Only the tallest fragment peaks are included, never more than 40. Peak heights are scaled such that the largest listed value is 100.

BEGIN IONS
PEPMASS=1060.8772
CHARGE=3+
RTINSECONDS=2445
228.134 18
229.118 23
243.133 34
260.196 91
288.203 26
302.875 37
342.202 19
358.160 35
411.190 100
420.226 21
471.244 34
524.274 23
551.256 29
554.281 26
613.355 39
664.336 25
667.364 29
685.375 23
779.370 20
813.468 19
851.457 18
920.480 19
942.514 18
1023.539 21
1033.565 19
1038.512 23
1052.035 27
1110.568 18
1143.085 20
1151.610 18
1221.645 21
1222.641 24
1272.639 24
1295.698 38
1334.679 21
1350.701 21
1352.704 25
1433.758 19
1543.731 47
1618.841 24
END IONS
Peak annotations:
| m/z | ion |
|---|---|
| 260.20 | y2 +LK |
| 411.19 | y3 +C[Trioxidation] |
| 524.27 | y4 +L |
| 1023.54 | y8 |
| 1352.70 | y11 +ESL |
| 342.20 | b3 +ILD |
| 471.24 | b4 +E |
| 685.38 | b6 +LT |
| 1272.64 | b22++ |
| 1334.68 | y11-H2O |
| 1433.76 | y12-H2O |
| 667.36 | b6-H2O |
| 358.16 | int(LDE) |
Rank 1: ILDELTLC[Carbamidomethyl]KSDLEAQVESLKEELLC[Trioxidation]LK - unlikely; alternatively ILDELTLC[Carbamidomethyl]KSDLEAQVESLKEELIC[Trioxidation]LK - unlikely
I/L variants: identical fragment masses.
Measured neutral mass: 3179.610 Da

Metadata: Sample: Mus musculus. Conditions of this sample: genotype: wild type; treatment: anti-MCCA antibody pull-down. The sample was digested using trypsin. Instrument: Q Exactive, HCD.